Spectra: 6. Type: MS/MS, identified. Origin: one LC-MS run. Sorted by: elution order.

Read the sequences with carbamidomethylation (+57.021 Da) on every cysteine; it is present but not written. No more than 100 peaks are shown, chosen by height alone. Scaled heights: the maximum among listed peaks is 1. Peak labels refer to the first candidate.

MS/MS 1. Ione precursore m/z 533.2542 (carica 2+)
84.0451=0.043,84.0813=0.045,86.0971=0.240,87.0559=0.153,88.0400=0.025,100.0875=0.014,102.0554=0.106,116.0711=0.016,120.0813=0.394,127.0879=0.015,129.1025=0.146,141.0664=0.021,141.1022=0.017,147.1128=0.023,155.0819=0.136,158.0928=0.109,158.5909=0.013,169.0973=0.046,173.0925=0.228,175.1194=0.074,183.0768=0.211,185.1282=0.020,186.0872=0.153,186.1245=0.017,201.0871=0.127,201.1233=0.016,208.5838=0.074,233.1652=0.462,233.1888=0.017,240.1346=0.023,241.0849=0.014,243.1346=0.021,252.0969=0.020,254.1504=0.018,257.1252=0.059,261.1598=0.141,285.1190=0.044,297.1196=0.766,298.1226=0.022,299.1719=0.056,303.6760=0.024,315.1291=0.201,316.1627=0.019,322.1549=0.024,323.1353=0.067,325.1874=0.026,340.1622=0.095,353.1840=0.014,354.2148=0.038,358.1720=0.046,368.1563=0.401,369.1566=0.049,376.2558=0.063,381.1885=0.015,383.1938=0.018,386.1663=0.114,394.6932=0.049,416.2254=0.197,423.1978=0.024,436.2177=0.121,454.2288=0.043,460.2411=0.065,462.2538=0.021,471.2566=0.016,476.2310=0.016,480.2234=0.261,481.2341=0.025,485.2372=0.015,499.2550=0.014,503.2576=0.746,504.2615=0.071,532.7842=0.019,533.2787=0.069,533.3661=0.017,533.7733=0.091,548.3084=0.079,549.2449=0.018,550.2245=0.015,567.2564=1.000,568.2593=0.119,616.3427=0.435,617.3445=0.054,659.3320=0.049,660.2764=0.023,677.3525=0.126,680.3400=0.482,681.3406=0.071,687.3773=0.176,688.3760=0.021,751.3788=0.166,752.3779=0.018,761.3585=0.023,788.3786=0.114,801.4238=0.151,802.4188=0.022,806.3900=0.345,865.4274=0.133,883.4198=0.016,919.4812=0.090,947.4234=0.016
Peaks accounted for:
- 175.1194: y1
- 322.1549: y2
- 423.1978: y3
- 480.2234: y4
- 567.2564: y5
- 680.3400: y6
- 751.3788: y7
- 865.4274: y8
- 201.0871: b2
- 315.1291: b3
- 386.1663: b4
- 499.2550: b5
- 158.0928: y1-NH3
- 416.2254: y4-CH4SO
- 503.2576: y5-CH4SO
- 549.2449: y5-H2O
- 550.2245: y5-NH3
- 616.3427: y6-CH4SO
- 687.3773: y7-CH4SO
- 801.4238: y8-CH4SO
- 183.0768: b2-H2O
- 297.1196: b3-H2O
- 368.1563: b4-H2O
- 102.0554: a1
- 173.0925: a2
- 358.1720: a4
- 471.2566: a5
- 185.1282: int(AL)
- 186.0872: int(AN)
- 201.1233: int(LS)
- 257.1252: int(ANA)
- 299.1719: int(NAL)
- 84.0451: immonium E-H2O
- 86.0971: immonium L/I
- 87.0559: immonium N
- 298.1226: b3-H2O iso1
- 369.1566: b4-H2O iso1
- 504.2615: y5-CH4SO iso1
- 568.2593: y5 iso1
- 617.3445: y6-CH4SO iso1
- 681.3406: y6 iso1
- 688.3760: y7-CH4SO iso1
- 752.3779: y7 iso1
Peptide: EANALSGTM[+15.9949]R
How sure: 0.99
Not ruled out: none
Monoisotopic mass: 1064.4921 Da; Matched intensity: 67%

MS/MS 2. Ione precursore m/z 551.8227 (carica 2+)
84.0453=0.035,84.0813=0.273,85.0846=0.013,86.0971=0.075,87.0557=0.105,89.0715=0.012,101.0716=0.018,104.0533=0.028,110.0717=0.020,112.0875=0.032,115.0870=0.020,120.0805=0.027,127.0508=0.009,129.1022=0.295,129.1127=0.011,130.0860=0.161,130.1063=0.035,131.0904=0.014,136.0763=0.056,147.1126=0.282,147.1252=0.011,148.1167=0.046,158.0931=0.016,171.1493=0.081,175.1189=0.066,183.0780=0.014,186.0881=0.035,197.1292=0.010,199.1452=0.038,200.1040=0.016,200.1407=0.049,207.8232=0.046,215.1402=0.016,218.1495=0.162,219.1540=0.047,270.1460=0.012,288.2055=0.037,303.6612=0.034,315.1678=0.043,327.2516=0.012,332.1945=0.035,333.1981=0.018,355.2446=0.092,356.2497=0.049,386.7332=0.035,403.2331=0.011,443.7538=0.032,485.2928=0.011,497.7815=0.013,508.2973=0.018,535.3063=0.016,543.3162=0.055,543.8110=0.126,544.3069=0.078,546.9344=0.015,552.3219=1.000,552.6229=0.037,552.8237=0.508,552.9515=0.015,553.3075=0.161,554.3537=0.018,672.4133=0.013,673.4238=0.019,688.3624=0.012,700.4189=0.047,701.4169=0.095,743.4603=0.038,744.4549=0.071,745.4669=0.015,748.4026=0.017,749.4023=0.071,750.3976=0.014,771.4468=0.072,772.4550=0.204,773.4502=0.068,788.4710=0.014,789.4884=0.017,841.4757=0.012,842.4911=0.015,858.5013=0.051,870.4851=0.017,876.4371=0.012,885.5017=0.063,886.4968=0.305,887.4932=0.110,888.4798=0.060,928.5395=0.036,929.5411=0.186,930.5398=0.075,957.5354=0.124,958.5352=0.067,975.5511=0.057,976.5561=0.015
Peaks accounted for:
- 147.1126: y1
- 218.1495: y2
- 332.1945: y3
- 403.2331: y4
- 748.4026: y7
- 199.1452: b2
- 355.2446: b3
- 700.4189: b6
- 771.4468: b7
- 885.5017: b8
- 129.1022: y1-H2O
- 130.0860: y1-NH3
- 200.1407: y2-H2O
- 315.1678: y3-NH3
- 886.4968: y8-H2O
- 443.7538: y8-H2O++
- 171.1493: a2
- 327.2516: a3
- 743.4603: a7
- 543.3162: prec-NH3++
- 84.0813: immonium K-NH3
- 87.0557: immonium N
- 112.0875: immonium R-NH3
- 120.0805: immonium F
- 129.1127: immonium R
- 85.0846: immonium K-NH3 iso1
- 130.1063: y1-H2O iso1
- 131.0904: y1-NH3 iso1
- 148.1167: y1 iso1
- 219.1540: y2 iso1
- 333.1981: y3 iso1
- 356.2497: b3 iso1
- 887.4932: y8-H2O iso1
Peptide: VVRPTFANAK
How sure: 0.99
Not ruled out: none
Monoisotopic mass: 1101.6295 Da; Matched intensity: 40%

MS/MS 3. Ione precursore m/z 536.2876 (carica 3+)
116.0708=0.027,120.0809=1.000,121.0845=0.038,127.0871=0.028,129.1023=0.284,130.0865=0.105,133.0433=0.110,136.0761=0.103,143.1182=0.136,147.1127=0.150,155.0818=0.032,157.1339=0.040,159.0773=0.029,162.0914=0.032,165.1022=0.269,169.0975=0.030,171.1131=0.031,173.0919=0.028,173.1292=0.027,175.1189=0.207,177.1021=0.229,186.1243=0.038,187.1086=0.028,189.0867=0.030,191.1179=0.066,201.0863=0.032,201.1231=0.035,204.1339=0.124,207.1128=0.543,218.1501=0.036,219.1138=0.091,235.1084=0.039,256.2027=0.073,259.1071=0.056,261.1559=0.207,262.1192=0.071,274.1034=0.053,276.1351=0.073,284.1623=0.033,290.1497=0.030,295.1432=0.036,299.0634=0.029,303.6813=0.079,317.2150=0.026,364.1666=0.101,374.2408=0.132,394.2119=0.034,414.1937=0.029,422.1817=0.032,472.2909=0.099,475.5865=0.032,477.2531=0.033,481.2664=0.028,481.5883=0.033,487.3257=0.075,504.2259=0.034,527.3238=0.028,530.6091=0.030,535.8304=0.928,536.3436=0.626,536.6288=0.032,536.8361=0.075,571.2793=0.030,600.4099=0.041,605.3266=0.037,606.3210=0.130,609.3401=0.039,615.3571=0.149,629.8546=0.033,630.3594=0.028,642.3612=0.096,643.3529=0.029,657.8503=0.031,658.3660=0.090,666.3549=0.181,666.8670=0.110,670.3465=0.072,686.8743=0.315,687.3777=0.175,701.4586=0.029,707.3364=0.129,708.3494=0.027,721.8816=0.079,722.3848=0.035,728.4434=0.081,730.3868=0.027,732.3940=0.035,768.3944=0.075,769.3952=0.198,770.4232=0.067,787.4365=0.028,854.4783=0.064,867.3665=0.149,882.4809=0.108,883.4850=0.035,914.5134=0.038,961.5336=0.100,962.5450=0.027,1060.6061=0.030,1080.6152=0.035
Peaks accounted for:
- 147.1127: y1
- 204.1339: y2
- 261.1559: y3
- 374.2408: y4
- 487.3257: y5
- 600.4099: y6
- 701.4586: y7
- 1080.6152: y11
- 609.3401: y12++
- 666.3549: y14++
- 730.3868: y15++
- 276.1351: b2
- 504.2259: b10++
- 129.1023: y1-H2O
- 130.0865: y1-NH3
- 186.1243: y2-H2O
- 187.1086: y2-NH3
- 657.8503: y14-NH3++
- 259.1071: b2-NH3
- 530.6091: prec-NH3+++
- 120.0809: immonium F
- 121.0845: immonium F iso1
Peptide: FQGGHNAGHTLIIGGK
How sure: 0.99
Not ruled out: none
Monoisotopic mass: 1605.8376 Da; Matched intensity: 27%

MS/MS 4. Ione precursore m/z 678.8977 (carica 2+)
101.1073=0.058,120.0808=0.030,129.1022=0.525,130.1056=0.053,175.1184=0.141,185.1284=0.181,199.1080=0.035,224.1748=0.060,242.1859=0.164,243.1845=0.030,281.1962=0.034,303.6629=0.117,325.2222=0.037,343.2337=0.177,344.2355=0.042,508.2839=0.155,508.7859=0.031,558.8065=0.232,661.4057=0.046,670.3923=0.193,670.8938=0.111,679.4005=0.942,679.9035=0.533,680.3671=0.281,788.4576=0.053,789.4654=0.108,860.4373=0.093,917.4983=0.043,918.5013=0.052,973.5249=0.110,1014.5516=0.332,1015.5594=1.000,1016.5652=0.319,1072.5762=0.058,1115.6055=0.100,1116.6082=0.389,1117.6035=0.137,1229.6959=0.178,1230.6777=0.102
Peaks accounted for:
- 175.1184: y1
- 788.4576: y7
- 917.4983: y8
- 1014.5516: y9
- 1115.6055: y10
- 242.1859: b2
- 343.2337: b3
- 224.1748: b2-H2O
- 325.2222: b3-H2O
- 101.1073: a1
- 670.3923: prec-NH3++
- 344.2355: b3 iso1
- 670.8938: prec-NH3++ iso1
Peptide: KLTPEQTVSVVR
How sure: 0.90
Not ruled out: none
Monoisotopic mass: 1355.7773 Da; Matched intensity: 21%

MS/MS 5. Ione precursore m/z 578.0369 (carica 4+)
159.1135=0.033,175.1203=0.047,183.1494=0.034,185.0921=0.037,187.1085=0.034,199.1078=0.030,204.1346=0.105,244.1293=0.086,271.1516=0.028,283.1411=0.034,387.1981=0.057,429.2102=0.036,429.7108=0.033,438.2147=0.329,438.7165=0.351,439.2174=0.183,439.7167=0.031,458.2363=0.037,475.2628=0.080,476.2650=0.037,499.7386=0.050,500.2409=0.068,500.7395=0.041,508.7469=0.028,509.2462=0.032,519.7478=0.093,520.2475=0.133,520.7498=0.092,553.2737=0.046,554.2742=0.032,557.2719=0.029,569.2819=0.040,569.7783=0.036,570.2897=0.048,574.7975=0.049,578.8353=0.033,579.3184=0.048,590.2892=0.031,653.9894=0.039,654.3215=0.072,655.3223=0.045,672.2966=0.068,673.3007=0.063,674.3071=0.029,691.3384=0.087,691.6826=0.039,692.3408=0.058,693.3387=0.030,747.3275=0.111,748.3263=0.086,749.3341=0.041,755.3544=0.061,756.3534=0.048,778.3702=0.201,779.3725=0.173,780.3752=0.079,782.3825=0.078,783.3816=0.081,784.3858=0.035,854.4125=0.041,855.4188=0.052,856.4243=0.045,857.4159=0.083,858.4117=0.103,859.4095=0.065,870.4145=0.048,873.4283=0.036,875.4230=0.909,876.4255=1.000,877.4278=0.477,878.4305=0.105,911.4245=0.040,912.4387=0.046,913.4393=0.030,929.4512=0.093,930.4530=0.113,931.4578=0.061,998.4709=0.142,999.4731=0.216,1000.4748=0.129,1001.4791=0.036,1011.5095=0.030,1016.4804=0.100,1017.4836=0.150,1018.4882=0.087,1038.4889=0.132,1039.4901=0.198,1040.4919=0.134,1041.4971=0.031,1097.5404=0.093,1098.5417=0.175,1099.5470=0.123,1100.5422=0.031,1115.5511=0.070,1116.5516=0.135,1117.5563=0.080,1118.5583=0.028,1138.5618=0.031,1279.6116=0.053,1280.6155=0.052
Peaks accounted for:
- 204.1346: y2
- 475.2628: y4
- 590.2892: y5
- 691.3384: y6
- 778.3702: y7
- 875.4230: y8
- 438.2147: y8++
- 1038.4889: y9
- 519.7478: y9++
- 569.2819: y10++
- 244.1293: b3
- 187.1085: y2-NH3
- 458.2363: y4-NH3
- 857.4159: y8-H2O
- 429.2102: y8-H2O++
- 283.1411: b4-H2O
- 557.2719: int(PSTDR)
- 672.2966: int(PSTDRD)
- 429.7108: y8-H2O++ iso1
- 438.7165: y8++ iso1
- 439.2174: y8++ iso2
- 439.7167: y8++ iso3
- 476.2650: y4 iso1
- 569.7783: y10++ iso1
- 692.3408: y6 iso1
- 693.3387: y6 iso2
- 779.3725: y7 iso1
- 780.3752: y7 iso2
- 876.4255: y8 iso1
- 877.4278: y8 iso2
- 878.4305: y8 iso3
Peptide: GVSGVTAHTGAFSVYPSTDRDGK
How sure: 0.99
Not ruled out: none
Monoisotopic mass: 2308.1084 Da; Matched intensity: 52%

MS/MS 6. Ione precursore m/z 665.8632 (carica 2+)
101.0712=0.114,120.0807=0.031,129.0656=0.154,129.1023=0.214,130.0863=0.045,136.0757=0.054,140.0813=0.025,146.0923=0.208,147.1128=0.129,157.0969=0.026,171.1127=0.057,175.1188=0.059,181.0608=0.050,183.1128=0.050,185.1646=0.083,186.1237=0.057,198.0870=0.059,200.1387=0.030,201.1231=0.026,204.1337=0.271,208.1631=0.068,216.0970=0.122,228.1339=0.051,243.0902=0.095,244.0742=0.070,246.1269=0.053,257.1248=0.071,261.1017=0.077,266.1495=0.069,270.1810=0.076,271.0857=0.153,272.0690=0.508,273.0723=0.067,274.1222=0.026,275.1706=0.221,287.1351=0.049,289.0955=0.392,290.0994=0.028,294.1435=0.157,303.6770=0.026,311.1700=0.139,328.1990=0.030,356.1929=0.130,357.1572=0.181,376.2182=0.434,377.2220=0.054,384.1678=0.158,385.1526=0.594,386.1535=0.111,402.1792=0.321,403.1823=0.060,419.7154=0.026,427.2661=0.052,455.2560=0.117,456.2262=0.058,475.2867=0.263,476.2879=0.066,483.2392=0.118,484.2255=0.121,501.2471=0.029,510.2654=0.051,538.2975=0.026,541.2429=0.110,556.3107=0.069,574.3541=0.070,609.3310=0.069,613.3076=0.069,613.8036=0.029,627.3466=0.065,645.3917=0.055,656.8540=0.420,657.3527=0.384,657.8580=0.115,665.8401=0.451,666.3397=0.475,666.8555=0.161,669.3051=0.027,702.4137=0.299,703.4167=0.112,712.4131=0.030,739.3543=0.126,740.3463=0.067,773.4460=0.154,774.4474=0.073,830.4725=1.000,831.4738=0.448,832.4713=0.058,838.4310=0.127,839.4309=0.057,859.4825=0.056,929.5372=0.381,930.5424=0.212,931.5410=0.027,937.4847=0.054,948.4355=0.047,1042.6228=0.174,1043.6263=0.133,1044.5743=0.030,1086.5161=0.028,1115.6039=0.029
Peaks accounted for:
- 147.1128: y1
- 204.1337: y2
- 275.1706: y3
- 376.2182: y4
- 475.2867: y5
- 574.3541: y6
- 645.3917: y7
- 702.4137: y8
- 773.4460: y9
- 830.4725: y10
- 929.5372: y11
- 1042.6228: y12
- 289.0955: b2
- 402.1792: b3
- 501.2471: b4
- 129.1023: y1-H2O
- 130.0863: y1-NH3
- 186.1237: y2-H2O
- 271.0857: b2-H2O
- 272.0690: b2-NH3
- 384.1678: b3-H2O
- 385.1526: b3-NH3
- 483.2392: b4-H2O
- 484.2255: b4-NH3
- 541.2429: b5-NH3
- 669.3051: b7-NH3
- 739.3543: b8-H2O
- 937.4847: b10-H2O
- 101.0712: a1
- 261.1017: a2
- 656.8540: prec-H2O++
- 129.0656: int(GA)
- 157.0969: int(VG)
- 171.1127: int(AV)
- 183.1128: int(VT-H2O)
- 201.1231: int(VT)
- 228.1339: int(VGA)
- 246.1269: int(CL-CO)
- 257.1248: int(GAGA)
- 270.1810: int(LVG)
- 274.1222: int(CL)
- 273.0723: b2-NH3 iso1
- 290.0994: b2 iso1
- 377.2220: y4 iso1
- 386.1535: b3-NH3 iso1
- 403.1823: b3 iso1
- 476.2879: y5 iso1
- 657.3527: prec-H2O++ iso1
- 657.8580: prec-H2O++ iso2
- 703.4167: y8 iso1
- 774.4474: y9 iso1
- 831.4738: y10 iso1
- 832.4713: y10 iso2
- 930.5424: y11 iso1
- 931.5410: y11 iso2
- 1043.6263: y12 iso1
Peptide: QCLVGAGAVVTAGK
How sure: 0.99
Not ruled out: none
Monoisotopic mass: 1329.7075 Da; Matched intensity: 71%

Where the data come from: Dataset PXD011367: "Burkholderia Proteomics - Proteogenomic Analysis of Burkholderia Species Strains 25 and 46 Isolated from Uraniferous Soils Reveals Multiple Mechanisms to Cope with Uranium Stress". The sample analysed here came from Burkholderia sp. H5.7(2011). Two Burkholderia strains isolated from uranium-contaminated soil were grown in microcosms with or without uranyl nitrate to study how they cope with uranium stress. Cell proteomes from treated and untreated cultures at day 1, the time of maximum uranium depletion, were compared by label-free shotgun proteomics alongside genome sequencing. Sample conditions: strain: SRS-46; genome: SAMN08567954; material: cells; treatment: uranyl nitrate; dose: 1000 µM uranium; time: 1 day; medium: 4 M medium with 0.04% yeast extract. The sample was digested using trypsin. The experiment used Q Exactive as its mass spectrometer.